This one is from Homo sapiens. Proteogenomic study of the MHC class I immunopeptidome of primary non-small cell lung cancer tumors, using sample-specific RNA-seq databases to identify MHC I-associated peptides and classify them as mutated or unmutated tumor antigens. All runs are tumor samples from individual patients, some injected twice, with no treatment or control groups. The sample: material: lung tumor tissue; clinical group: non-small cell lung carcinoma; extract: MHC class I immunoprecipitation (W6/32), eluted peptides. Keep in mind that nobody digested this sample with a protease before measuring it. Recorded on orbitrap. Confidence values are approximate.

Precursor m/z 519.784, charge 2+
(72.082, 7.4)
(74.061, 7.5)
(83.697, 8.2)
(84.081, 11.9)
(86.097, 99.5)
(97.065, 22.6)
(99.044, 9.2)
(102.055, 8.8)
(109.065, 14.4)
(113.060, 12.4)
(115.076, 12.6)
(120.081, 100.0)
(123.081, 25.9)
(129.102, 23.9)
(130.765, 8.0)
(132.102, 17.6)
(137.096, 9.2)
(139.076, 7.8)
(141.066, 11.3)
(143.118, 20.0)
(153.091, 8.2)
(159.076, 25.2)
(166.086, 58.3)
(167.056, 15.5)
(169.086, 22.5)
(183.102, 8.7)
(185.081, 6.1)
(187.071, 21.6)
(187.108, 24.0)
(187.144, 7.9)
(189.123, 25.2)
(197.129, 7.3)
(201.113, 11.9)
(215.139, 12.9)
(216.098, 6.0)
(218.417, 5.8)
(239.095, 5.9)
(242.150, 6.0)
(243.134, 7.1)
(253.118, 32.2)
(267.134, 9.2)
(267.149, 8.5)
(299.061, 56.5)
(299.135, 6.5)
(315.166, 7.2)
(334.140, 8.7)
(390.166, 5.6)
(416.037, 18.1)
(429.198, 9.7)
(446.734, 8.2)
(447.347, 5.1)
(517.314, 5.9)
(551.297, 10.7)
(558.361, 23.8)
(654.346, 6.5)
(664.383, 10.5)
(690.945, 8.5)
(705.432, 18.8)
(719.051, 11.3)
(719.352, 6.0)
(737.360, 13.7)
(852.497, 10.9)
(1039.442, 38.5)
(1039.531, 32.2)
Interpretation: GEFFKQIGI
Confidence in the match: very high, 99%
Alternatives: -
Mods: none
Molecular formula: C50H75N11O13
Theoretical neutral mass: 1037.5546 Da
Matched intensity: 37%
Backbone bonds with an ion: 6 of 8
Protein: TATA-binding protein-associated factor 2N (TAF15, Q92804)
Species: Homo sapiens
Ion assignments: K-NH3 immonium = 84.08, L/I immonium = 86.10, E immonium = 102.06, F immonium = 120.08, y1 = 132.10, a2 = 159.08, b2 = 187.07, y2 = 189.12, b3 = 334.14, FKQI internal = 517.31, FFKQ internal = 551.30, y5 = 558.36, y6 = 705.43, b6-H2O = 719.35, b6 = 737.36, y7 = 852.50